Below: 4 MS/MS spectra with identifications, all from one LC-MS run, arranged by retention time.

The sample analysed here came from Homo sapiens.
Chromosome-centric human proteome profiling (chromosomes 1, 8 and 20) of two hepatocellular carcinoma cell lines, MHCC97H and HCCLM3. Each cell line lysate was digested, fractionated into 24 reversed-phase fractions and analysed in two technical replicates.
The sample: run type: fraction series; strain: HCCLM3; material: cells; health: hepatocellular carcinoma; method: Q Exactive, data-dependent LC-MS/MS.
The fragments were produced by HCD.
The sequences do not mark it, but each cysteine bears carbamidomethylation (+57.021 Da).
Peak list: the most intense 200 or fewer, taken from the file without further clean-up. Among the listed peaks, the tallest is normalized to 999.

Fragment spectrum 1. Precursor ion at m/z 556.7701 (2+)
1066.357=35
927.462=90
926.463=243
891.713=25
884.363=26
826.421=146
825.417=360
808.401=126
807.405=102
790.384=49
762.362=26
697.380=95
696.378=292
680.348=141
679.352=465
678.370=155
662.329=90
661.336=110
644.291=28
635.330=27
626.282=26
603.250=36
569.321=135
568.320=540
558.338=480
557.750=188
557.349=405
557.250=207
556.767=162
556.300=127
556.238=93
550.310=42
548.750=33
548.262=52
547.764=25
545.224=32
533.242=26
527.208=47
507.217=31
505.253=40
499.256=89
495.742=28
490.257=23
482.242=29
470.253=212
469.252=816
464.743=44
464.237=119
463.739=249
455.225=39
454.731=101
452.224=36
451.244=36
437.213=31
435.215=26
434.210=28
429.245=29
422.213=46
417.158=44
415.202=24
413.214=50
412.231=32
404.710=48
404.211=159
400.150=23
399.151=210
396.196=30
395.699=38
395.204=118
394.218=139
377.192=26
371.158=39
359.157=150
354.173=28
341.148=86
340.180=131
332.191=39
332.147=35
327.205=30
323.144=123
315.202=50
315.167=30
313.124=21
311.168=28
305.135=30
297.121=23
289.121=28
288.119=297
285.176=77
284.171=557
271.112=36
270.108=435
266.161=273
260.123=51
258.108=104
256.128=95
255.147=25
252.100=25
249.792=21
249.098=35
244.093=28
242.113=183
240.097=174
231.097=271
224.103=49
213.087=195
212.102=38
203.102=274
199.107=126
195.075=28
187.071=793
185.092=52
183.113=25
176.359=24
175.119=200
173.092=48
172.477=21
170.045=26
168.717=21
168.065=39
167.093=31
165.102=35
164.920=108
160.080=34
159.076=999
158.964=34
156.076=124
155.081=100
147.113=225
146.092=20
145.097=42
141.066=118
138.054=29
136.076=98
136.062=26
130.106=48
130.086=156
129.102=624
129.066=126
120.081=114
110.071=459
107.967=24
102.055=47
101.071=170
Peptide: DATEQVGQHK
Conf.: 99%
Explained intensity: 72%
Source protein: Apoptosis inhibitor 5 (API5, Q9BZZ5)
Taxon: Homo sapiens
Observed mass: 1111.526 Da
Explained peaks: y1 (147.113) | y2 (284.171) | y3 (412.231) | y4 (469.252) | y5 (568.320) | y6 (696.378) | y7 (825.417) | y7++ (413.214) | y8 (926.463) | y8++ (463.739) | y9++ (499.256) | b2 (187.071) | b3 (288.119) | b4 (417.158) | b5 (545.224) | b6 (644.291) | y1-H2O (129.102) | y1-NH3 (130.086) | y2-H2O (266.161) | y3-H2O (394.218) | y3-NH3 (395.204) | y4-H2O (451.244) | y4-NH3 (452.224) | y6-NH3 (679.352) | y6-NH3++ (340.180) | y7-H2O (807.405) | y7-NH3 (808.401) | y7-H2O++ (404.211) | y8-H2O++ (454.731) | y8-NH3++ (455.225) | b3-H2O (270.108) | b4-H2O (399.151) | b5-H2O (527.208) | b6-H2O (626.282) | a2 (159.076) | a3 (260.123) | precursor-H2O++ (547.764) | precursor-NH3++ (548.262) | precursor++ (556.767) | int. AT-CO (145.097) | int. AT-H2O (155.081) | int. AT (173.092) | int. TE-CO (203.102) | int. TE-H2O (213.087) | int. TE (231.097) | int. EQ-H2O (240.097) | int. EQ (258.108) | int. GQH (323.144) | int. TEQ-H2O (341.148) | int. TEQ (359.157) | int. VGQH (422.213) | immonium Q (101.071) | immonium E (102.055) | immonium H (110.071) | y1-H2O isotope (130.106) | a2 isotope (160.080) | b3-H2O isotope (271.112) | y2 isotope (285.176) | b3 isotope (289.121) | b4-H2O isotope (400.150) | y7-H2O++ isotope (404.710) | y8++ isotope (464.237) | y8++ 2nd isotope (464.743) | y4 isotope (470.253) | y5 isotope (569.321) | y6 isotope (697.380) | y7 isotope (826.421) | y8 isotope (927.462)

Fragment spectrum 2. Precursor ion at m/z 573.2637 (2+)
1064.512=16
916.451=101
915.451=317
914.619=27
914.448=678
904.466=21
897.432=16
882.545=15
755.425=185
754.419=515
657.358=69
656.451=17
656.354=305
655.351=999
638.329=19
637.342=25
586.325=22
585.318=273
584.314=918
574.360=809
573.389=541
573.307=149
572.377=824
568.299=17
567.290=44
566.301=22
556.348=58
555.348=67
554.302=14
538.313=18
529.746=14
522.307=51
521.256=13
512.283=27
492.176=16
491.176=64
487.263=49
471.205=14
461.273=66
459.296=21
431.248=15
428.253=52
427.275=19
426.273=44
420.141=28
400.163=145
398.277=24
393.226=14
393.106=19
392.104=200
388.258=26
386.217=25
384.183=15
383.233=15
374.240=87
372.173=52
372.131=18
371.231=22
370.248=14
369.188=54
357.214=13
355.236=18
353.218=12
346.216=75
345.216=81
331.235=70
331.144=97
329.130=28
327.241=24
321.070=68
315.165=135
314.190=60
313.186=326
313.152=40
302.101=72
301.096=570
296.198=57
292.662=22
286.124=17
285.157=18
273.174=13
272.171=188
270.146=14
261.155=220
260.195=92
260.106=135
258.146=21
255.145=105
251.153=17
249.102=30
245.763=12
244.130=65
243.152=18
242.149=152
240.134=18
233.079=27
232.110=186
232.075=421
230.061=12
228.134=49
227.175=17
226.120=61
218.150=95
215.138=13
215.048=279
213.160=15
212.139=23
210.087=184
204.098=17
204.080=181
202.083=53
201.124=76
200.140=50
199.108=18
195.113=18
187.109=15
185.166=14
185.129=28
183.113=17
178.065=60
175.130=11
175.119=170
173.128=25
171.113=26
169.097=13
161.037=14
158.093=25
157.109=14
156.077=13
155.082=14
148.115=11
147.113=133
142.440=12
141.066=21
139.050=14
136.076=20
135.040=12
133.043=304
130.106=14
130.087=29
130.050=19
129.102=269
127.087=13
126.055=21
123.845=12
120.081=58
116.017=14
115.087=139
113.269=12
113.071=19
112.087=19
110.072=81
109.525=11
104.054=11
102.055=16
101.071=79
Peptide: ACCVAPTNPR
Conf.: 99%
Explained intensity: 47%
Source protein: DNA replication licensing factor MCM6 (MCM6, Q14566)
Taxon: Homo sapiens
Observed mass: 1144.513 Da
Explained peaks: y1 (175.119) | y2 (272.171) | y3 (386.217) | y4 (487.263) | y5 (584.314) | y5++ (292.662) | y6 (655.351) | y7 (754.419) | y8 (914.448) | b2 (232.075) | b3 (392.104) | b4 (491.176) | y1-H2O (157.109) | y1-NH3 (158.093) | y2-NH3 (255.145) | y3-NH3 (369.188) | y5-H2O (566.301) | y5-NH3 (567.290) | y6-H2O (637.342) | y6-NH3 (638.329) | a2 (204.080) | int. AP (169.097) | int. VA (171.113) | int. PT (199.108) | int. CV-CO (232.110) | int. CV (260.106) | int. APT (270.146) | int. PTN (313.152) | int. CC (321.070) | int. CVA (331.144) | immonium R-NH3 (112.087) | immonium C(cam) (133.043) | b2 isotope (233.079) | y2 isotope (273.174) | b3 isotope (393.106) | b4 isotope (492.176) | y5 isotope (585.318) | y5 2nd isotope (586.325) | y6 isotope (656.354) | y6 2nd isotope (657.358) | y7 isotope (755.425) | y8 isotope (915.451) | y8 2nd isotope (916.451)

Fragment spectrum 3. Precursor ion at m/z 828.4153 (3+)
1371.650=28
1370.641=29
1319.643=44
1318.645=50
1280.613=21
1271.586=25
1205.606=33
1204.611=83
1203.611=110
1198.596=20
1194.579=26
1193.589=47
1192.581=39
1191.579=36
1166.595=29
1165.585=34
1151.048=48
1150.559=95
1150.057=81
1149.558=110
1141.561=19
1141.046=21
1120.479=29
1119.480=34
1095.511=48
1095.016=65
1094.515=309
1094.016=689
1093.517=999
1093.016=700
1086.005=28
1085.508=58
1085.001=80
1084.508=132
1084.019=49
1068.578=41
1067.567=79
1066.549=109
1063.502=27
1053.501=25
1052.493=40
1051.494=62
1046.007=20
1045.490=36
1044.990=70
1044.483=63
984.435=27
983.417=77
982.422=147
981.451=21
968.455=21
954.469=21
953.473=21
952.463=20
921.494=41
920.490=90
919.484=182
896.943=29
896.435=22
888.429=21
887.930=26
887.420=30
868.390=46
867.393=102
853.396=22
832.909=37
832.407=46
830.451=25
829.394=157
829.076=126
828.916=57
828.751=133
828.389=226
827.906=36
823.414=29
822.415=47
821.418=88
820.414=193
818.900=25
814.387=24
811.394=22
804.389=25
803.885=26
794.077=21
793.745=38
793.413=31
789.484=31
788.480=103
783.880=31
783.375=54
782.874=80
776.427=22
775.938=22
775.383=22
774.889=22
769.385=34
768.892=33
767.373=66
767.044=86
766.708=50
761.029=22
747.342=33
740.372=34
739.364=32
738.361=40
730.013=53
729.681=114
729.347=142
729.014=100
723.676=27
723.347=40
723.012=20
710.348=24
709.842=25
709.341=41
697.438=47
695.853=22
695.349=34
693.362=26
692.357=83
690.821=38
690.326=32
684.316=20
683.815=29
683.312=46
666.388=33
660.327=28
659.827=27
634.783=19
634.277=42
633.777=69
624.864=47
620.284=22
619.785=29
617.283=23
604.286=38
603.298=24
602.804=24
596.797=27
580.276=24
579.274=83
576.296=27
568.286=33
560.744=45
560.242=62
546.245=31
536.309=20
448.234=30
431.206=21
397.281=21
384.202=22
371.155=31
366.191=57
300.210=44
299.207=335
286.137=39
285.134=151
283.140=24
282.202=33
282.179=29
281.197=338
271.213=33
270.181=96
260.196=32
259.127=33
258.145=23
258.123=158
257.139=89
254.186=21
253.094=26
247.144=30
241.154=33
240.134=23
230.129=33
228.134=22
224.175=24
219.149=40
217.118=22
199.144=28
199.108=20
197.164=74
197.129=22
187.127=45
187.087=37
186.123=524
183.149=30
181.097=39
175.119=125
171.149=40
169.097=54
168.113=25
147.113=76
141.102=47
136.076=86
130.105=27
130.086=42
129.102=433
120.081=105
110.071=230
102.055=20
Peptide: GKLPGQERPSDDHFVQIMCIR
Conf.: 99%
Explained intensity: 62%
Source protein: Protein PAT1 homolog 1 (PATL1, Q86TB9)
Taxon: Homo sapiens
Observed mass: 2482.224 Da
Explained peaks: y1 (175.119) | y3 (448.234) | y4 (579.274) | y5 (692.357) | y6 (820.414) | y7 (919.484) | y8 (1066.549) | y9 (1203.611) | y10 (1318.645) | y10++ (659.827) | y14++ (887.420) | y17++ (1044.483) | y18++ (1093.016) | y18+++ (729.014) | y19++ (1149.558) | y19+++ (766.708) | b2 (186.123) | b3 (299.207) | b11 (1165.585) | b12 (1280.613) | b13++ (709.341) | b14++ (782.874) | b15++ (832.407) | b16++ (896.435) | y3-NH3 (431.206) | y18-H2O++ (1084.019) | y18-NH3++ (1084.508) | y19-NH3++ (1141.046) | b2-H2O (168.113) | b2-NH3 (169.097) | b3-H2O (281.197) | b3-NH3 (282.179) | b3-H2O++ (141.102) | a3 (271.213) | int. FV-CO (219.149) | int. VQ (228.134) | int. FV (247.144) | int. DH (253.094) | int. HF-CO (257.139) | int. PGQ (283.140) | int. HF (285.134) | int. HFV (384.202) | int. PGQER (568.286) | immonium E (102.055) | immonium H (110.071) | immonium F (120.081) | b2 isotope (187.127) | int. HF-CO isotope (258.145) | b3-H2O isotope (282.202) | int. HF isotope (286.137) | b3 isotope (300.210) | y4 isotope (580.276) | y10++ isotope (660.327) | y5 isotope (693.362) | b13++ isotope (709.842) | b13++ 2nd isotope (710.348) | y18+++ isotope (729.347) | y18+++ 2nd isotope (729.681) | y18+++ 3rd isotope (730.013) | y19+++ isotope (767.044) | y19+++ 2nd isotope (767.373) | b14++ isotope (783.375) | b14++ 2nd isotope (783.880) | y6 isotope (821.418) | y6 2nd isotope (822.415) | y6 3rd isotope (823.414) | b15++ isotope (832.909) | b16++ isotope (896.943) | y7 isotope (920.490) | y7 2nd isotope (921.494) | y17++ isotope (1044.990) | y17++ 2nd isotope (1045.490) | y18-NH3++ isotope (1085.001) | y18-NH3++ 2nd isotope (1085.508) | y18-NH3++ 3rd isotope (1086.005) | y18++ isotope (1093.517) | y18++ 2nd isotope (1094.016) | y18++ 3rd isotope (1094.515) | y19++ isotope (1150.057) | y19++ 2nd isotope (1150.559) | b11 isotope (1166.595) | y9 isotope (1204.611) | y9 2nd isotope (1205.606) | y10 isotope (1319.643)

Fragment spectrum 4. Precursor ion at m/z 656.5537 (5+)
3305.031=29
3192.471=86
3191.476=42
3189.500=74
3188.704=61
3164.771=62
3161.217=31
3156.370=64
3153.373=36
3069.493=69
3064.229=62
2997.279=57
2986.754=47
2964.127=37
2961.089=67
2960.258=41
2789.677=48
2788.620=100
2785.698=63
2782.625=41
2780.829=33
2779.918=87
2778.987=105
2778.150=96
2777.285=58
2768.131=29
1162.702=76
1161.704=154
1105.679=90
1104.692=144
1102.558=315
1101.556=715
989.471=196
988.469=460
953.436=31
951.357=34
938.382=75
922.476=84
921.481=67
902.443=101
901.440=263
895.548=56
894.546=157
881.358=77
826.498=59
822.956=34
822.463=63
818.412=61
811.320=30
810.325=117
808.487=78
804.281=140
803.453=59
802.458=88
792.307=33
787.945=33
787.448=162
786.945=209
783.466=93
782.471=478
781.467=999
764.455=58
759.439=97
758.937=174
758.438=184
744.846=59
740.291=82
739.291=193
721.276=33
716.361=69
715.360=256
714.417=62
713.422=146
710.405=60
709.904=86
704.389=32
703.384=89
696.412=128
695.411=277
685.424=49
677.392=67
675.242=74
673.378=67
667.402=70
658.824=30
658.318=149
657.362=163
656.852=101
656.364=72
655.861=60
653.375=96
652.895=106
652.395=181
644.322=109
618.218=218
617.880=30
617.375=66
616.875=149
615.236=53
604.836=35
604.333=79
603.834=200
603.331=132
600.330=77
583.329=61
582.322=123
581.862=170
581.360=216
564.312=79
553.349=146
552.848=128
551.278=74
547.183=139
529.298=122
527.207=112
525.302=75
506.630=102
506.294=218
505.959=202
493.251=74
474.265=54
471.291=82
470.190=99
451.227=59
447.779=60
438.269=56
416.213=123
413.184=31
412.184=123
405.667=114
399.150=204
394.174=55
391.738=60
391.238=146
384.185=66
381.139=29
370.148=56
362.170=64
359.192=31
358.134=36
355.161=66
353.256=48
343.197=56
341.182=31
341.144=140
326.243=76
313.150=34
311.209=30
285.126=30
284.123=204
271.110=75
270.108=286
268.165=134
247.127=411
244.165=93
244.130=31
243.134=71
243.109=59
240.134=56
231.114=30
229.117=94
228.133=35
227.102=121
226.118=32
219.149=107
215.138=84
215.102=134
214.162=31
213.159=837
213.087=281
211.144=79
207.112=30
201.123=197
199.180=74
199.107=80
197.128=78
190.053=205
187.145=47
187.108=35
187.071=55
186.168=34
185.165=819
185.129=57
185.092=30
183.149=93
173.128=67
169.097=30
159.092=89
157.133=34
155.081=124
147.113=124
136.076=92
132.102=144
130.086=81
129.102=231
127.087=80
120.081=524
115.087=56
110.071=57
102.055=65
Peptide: LTAGLGSLIPEGDAGPDAAGPDAAGPLLPGRPQVK
Conf.: 90%
Explained intensity: 38%
Source protein: Carboxypeptidase D (CPD, O75976)
Taxon: Homo sapiens
Observed mass: 3277.732 Da
Explained peaks: y1 (147.113) | y4 (471.291) | y7 (781.467) | y7++ (391.238) | y8 (894.546) | y8++ (447.779) | y10 (1104.692) | y10++ (552.848) | y11 (1161.704) | y11++ (581.360) | y12++ (616.875) | y13++ (652.395) | y14++ (709.904) | y15++ (758.438) | y15+++ (505.959) | y16++ (786.945) | y17++ (822.463) | y26+++ (818.412) | b2 (215.138) | b4 (343.197) | b7 (600.330) | b8 (713.422) | b9 (826.498) | y1-H2O (129.102) | y1-NH3 (130.086) | b2-H2O (197.128) | b3-H2O (268.165) | b5-H2O (438.269) | b7-H2O (582.322) | b8-H2O (695.411) | b9-H2O (808.487) | a2 (187.145) | a8 (685.424) | int. AGP (226.118) | int. GLG (228.133) | int. GPD (270.108) | int. PEG (284.123) | int. DAGP (341.144) | int. PDAA (355.161) | int. PEGD (399.150) | int. PDAAG (412.184) | int. PEGDA (470.190) | int. PEGDAG (527.207) | immonium E (102.055) | int. GPD isotope (271.110) | int. PEG isotope (285.126) | y7++ isotope (391.738) | int. PDAAG isotope (413.184) | y15+++ isotope (506.294) | y15+++ 2nd isotope (506.630) | y10++ isotope (553.349) | y11++ isotope (581.862) | b7-H2O isotope (583.329) | y12++ isotope (617.375) | y12++ 2nd isotope (617.880) | y13++ isotope (652.895) | b8-H2O isotope (696.412) | y14++ isotope (710.405) | y15++ isotope (758.937) | y15++ 2nd isotope (759.439) | y7 isotope (782.471) | y16++ isotope (787.448) | y16++ 2nd isotope (787.945) | y8 isotope (895.548) | y11 isotope (1162.702)